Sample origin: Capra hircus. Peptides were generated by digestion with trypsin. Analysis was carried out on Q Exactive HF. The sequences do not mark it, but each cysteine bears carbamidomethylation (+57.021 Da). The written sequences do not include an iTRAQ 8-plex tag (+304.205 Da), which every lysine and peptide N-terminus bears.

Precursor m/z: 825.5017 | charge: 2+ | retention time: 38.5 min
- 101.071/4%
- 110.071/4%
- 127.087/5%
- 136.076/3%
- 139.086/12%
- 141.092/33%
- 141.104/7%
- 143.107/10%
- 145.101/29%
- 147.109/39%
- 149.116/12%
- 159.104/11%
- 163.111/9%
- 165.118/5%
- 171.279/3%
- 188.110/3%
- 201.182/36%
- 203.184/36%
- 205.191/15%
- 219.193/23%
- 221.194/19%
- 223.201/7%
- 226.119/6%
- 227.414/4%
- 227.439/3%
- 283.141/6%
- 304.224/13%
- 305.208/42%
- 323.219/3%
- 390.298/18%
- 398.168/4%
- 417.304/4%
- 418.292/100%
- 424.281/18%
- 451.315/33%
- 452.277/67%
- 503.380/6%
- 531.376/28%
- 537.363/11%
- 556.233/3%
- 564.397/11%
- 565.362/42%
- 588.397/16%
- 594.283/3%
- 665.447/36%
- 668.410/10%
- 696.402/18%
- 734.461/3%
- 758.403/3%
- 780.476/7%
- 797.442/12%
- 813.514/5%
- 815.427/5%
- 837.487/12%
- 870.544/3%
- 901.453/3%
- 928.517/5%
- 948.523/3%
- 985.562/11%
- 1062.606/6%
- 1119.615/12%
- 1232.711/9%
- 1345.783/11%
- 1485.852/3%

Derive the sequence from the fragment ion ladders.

The neutral mass calculated from the precursor m/z 825.5017 and charge 2+ is 1648.989 Da.

From the C-terminus, the y series, with water plus one proton (19.018) as its origin:
y1 451.315: +432.297 = K(+304.21)
y2 564.397: +113.082 = L/I
y3 665.447: +101.050 = T
y4 780.476: +115.029 = perhaps D
y5 837.487: +57.011 = G
y7 1062.606: +225.119 = a gap that may be P + Q (this step gives no order)
y8 1119.615: +57.009 = G
y9 1232.711: +113.096 = L/I
Last y -> MH+ (whole peptide): 417.29 = L/I with the terminal +304.21

Start at 1.007 (a proton) and follow the b series from the N-terminus:
b1 418.292: +417.285 = L/I with the terminal +304.21
b2 531.376: +113.084 = L/I
b3 588.397: +57.021 = G
b5 813.514: +225.117 = a gap that may be P + Q (this step gives no order)
b6 870.544: +57.030 = G
b7 985.562: +115.018 = perhaps D
Mass difference, last b ion to MH+ minus H2O: 646.42 = an unresolved gap

That gives LLG(225.117 Da)G(115.018 Da)TLK; these steps do not settle the rest. Each L may be isoleucine.

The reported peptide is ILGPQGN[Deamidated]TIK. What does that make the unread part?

- PQ: calculated 225.111, observed 225.117
- N[Deamidated]: calculated 115.027, observed 115.018
Total: 1648.997 Da calculated, 1648.989 Da from the precursor.

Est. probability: 99%
Peak assignments:
m/z 101.071: imm Q
m/z 305.208: whole tag
m/z 390.298: a1
m/z 398.168: int(PQGN[Deamidated])
m/z 418.292: b1
m/z 451.315: y1
m/z 503.380: a2
m/z 531.376: b2
m/z 564.397: y2
m/z 588.397: b3
m/z 665.447: y3
m/z 780.476: y4
m/z 813.514: b5
m/z 837.487: y5
m/z 870.544: b6
m/z 948.523: y6-NH3
m/z 985.562: b7
m/z 1062.606: y7
m/z 1119.615: y8
m/z 1232.711: y9